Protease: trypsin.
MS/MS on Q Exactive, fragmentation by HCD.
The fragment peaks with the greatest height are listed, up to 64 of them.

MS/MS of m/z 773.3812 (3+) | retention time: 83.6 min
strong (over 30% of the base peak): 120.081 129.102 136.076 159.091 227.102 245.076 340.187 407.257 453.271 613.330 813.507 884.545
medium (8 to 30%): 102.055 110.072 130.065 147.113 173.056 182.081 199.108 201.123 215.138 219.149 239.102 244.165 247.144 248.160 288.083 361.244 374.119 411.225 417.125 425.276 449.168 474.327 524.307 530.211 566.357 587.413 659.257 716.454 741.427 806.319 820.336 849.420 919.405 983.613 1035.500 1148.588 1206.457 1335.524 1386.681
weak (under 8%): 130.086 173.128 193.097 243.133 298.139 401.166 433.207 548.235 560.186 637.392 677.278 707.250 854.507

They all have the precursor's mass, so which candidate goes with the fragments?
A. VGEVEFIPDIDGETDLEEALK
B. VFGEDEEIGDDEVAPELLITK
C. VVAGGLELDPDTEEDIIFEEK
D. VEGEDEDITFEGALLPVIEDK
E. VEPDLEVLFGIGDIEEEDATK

(B)
Matched ions (b and y): 1 for A, 17 for B, 1 for C, 3 for D and 2 for E.

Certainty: 0.99
Fragment ions: 102.055 immonium E, 120.081 immonium F, 129.102 y1-H2O, 130.086 y1-NH3, 147.113 y1, 173.056 int(GD), 199.108 int(PE-CO), 215.138 int(IT), 219.149 a2, 227.102 int(PE), 243.133 int(EI), 245.076 int(ED), 247.144 b2, 248.160 y2, 288.083 int(GDD), 298.139 int(APE), 340.187 int(PEL), 361.244 y3, 374.119 int(EDE), 401.166 int(IGDD), 407.257 y7^2, 411.225 int(APEL), 417.125 int(GDDE), 433.207 b4, 449.168 int(FGED), 453.271 int(PELL), 474.327 y4, 548.235 b5, 566.357 int(PELLI), 587.413 y5, 677.278 b6, 716.454 y6, 806.319 b7, 813.507 y7, 884.545 y8, 919.405 b8, 983.613 y9, 1335.524 b12